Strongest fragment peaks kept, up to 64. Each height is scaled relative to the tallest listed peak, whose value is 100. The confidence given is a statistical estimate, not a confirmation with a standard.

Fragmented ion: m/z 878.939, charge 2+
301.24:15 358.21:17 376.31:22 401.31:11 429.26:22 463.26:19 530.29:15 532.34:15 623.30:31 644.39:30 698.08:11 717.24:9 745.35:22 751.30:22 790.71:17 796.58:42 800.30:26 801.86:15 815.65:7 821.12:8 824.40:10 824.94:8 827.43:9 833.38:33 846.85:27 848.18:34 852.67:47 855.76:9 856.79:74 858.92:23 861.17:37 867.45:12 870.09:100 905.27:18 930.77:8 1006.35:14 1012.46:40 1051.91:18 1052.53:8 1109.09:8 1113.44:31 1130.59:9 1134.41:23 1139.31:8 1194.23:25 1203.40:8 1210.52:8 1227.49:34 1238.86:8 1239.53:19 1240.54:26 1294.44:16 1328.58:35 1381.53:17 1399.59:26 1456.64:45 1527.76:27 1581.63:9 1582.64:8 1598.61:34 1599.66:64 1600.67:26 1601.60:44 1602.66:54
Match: (tmt)-AGATNTC(cam)TQC(cam)SK(tmt) - secure, 99%
Modified residues: a TMT 6/10/11-plex tag on the N-terminus, carbamidomethylation on C7, carbamidomethylation on C10 and a TMT 6/10/11-plex tag on K12 | Monoisotopic mass: 1755.8649 Da | Share of listed intensity explained: 42% | Observed mass: 1755.863 Da | Order not shown by the fragments: none
Annotation:
301.24,b1
358.21,b2
376.31,y1
401.31,a3
429.26,b3
463.26,y2
530.29,b4
623.30,y3
644.39,b5
745.35,b6
751.30,y4
870.09,prec-H2O^2
905.27,b7
1006.35,b8
1012.46,y6
1113.44,y7
1134.41,b9
1210.52,y8-NH3
1227.49,y8
1294.44,b10
1328.58,y9
1381.53,b11
1399.59,y10
1456.64,y11

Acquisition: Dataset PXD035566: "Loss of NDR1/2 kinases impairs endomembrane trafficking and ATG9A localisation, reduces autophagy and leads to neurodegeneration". Sample organism: Mus musculus. The sample: strain: C57BL/6J background; material: hippocampus; time: postnatal day 20; extract: total proteome (phospho-enrichment flow-through), high-pH reversed-phase fraction; tmt mix: 5 control and 5 Ndr1/2 double knockout hippocampi; fraction: high-pH fraction 4. The proteins underwent trypsin digestion. Instrument: Orbitrap Eclipse (fragmentation by CID). MS2 resolution: low (0.5 m/z tolerance).